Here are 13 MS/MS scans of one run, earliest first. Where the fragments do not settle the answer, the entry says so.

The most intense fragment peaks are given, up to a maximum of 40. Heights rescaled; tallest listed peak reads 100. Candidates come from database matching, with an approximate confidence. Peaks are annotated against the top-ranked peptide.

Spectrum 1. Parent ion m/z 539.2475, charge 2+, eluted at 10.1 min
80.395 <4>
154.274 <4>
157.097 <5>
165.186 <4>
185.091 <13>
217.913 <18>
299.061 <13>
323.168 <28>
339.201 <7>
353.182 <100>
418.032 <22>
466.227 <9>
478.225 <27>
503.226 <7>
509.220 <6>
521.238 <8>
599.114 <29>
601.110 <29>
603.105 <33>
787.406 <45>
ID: no reliable match

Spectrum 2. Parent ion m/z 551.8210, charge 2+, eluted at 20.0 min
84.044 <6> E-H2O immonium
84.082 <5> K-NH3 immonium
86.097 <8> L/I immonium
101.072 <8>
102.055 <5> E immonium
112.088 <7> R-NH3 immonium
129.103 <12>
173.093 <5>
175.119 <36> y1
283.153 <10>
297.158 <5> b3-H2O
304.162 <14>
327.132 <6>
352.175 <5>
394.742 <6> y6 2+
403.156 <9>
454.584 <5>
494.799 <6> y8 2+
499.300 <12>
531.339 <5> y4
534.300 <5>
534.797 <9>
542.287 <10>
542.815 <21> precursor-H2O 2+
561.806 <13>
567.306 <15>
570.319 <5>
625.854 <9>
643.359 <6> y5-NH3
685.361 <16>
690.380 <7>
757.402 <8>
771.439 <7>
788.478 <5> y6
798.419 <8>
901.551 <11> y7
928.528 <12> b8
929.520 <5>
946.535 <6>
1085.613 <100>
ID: NSIKESIRR (confidence 90%)

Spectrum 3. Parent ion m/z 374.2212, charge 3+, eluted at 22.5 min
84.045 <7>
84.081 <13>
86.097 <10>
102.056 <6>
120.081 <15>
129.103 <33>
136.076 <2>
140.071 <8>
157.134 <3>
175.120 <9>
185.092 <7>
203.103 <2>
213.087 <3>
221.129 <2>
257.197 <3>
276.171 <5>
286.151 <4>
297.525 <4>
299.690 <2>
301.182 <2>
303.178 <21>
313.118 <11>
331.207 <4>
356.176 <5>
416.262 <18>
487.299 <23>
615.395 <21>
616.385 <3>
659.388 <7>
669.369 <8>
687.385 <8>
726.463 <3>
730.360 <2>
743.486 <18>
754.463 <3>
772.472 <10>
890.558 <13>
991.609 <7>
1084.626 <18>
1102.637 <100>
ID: no confident match

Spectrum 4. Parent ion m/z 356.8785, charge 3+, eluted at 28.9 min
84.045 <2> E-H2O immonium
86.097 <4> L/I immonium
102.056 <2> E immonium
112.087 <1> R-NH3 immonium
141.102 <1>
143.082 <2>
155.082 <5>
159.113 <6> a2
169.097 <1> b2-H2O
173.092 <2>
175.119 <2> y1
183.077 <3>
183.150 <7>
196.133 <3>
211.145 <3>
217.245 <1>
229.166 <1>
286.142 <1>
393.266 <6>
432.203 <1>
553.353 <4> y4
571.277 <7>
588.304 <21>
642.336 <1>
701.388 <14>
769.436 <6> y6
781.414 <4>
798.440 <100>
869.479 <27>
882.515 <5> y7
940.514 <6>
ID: SVISEHIKR (confidence 70%); something unlisted (confidence 30%)

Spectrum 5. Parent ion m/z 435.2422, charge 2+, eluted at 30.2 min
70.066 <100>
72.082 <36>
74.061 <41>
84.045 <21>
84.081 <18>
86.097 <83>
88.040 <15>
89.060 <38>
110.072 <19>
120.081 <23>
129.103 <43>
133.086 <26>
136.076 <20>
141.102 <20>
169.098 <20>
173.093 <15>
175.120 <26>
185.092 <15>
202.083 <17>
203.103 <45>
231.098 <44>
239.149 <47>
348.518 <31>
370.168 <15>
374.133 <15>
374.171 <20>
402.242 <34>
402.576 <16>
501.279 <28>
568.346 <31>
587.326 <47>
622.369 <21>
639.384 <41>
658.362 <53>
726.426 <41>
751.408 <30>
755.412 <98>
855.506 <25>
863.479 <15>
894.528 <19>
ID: no peptide assigned

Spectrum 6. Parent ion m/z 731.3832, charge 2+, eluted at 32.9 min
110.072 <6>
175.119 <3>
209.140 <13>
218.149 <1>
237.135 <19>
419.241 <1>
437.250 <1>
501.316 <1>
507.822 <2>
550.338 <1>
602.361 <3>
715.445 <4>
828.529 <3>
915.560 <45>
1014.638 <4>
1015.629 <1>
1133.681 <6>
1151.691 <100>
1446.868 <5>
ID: unassigned

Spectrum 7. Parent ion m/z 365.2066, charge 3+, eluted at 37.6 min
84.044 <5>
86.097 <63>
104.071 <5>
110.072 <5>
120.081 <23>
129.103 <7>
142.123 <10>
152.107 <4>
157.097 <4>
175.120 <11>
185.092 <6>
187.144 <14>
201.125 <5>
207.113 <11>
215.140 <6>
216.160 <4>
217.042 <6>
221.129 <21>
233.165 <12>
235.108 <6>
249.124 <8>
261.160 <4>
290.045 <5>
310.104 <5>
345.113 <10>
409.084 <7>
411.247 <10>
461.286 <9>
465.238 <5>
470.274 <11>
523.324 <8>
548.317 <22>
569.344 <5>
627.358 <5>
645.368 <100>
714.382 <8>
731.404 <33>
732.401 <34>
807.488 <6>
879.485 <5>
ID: not identified

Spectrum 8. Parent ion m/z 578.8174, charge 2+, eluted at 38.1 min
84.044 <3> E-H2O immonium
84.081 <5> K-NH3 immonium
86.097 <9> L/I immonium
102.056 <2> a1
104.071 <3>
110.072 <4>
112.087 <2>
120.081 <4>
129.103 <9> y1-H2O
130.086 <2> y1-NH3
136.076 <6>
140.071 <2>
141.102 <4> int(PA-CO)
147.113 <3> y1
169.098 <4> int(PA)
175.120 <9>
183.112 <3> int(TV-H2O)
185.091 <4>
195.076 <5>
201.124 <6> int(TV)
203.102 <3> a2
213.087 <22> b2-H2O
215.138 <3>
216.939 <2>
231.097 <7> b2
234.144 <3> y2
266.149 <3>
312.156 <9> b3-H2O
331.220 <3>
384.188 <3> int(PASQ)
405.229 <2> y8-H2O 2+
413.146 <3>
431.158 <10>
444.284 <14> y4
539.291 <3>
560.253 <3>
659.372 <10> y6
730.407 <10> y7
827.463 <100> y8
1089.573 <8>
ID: ETVPASQPLSK (confidence 95%)

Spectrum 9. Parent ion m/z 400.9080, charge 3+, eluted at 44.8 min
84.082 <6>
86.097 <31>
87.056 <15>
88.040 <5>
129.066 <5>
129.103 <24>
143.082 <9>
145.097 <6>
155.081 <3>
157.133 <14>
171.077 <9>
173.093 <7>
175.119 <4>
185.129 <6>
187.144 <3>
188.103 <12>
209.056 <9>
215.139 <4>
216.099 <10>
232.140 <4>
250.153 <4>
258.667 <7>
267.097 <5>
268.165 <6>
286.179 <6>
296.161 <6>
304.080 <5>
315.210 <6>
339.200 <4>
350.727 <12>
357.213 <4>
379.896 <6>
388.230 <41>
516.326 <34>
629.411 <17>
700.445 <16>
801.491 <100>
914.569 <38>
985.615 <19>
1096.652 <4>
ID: no confident match

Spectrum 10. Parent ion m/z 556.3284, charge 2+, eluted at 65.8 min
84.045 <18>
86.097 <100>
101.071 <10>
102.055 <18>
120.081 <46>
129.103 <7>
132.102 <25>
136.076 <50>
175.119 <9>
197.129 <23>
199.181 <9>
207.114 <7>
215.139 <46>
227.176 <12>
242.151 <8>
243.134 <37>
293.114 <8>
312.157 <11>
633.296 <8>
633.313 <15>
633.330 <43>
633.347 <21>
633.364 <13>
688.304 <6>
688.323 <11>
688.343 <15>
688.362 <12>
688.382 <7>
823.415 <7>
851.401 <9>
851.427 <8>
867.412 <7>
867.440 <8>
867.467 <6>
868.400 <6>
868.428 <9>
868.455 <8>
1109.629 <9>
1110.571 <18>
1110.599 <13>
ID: no confident match

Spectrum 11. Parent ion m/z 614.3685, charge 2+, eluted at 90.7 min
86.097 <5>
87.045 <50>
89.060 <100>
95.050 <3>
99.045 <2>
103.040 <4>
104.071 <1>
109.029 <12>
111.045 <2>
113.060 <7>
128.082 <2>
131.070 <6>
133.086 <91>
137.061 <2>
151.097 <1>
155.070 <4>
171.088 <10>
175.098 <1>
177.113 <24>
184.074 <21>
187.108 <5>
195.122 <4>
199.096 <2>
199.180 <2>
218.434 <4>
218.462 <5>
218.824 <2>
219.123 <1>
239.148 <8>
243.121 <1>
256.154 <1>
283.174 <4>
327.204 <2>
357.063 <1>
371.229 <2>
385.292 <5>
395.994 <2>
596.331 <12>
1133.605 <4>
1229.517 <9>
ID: no confident match

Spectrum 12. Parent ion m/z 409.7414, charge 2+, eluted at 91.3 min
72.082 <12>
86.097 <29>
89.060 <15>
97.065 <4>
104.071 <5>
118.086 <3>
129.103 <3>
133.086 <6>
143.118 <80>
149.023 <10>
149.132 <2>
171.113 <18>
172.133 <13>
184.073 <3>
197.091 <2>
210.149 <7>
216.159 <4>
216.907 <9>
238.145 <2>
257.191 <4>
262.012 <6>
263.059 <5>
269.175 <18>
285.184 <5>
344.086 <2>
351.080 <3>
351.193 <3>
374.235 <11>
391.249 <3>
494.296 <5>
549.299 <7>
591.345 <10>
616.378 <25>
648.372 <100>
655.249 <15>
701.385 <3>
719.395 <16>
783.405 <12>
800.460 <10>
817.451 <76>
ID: none found

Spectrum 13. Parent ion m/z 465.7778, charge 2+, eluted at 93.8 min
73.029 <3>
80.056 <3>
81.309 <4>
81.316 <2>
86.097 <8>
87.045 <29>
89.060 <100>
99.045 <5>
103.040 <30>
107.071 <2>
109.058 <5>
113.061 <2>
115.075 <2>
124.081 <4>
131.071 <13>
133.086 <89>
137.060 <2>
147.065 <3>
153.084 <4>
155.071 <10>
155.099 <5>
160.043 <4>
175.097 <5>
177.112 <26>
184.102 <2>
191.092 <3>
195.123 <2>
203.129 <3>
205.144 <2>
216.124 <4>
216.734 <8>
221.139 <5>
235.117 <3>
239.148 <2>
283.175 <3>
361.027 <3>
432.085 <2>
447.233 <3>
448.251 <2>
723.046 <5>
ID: no peptide assigned

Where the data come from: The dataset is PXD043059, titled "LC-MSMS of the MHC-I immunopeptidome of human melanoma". The sample was obtained from Homo sapiens. The sample: extract: MHC class I immunoprecipitated peptides. Sample preparation did not include digestion with a protease. These spectra were measured on orbitrap.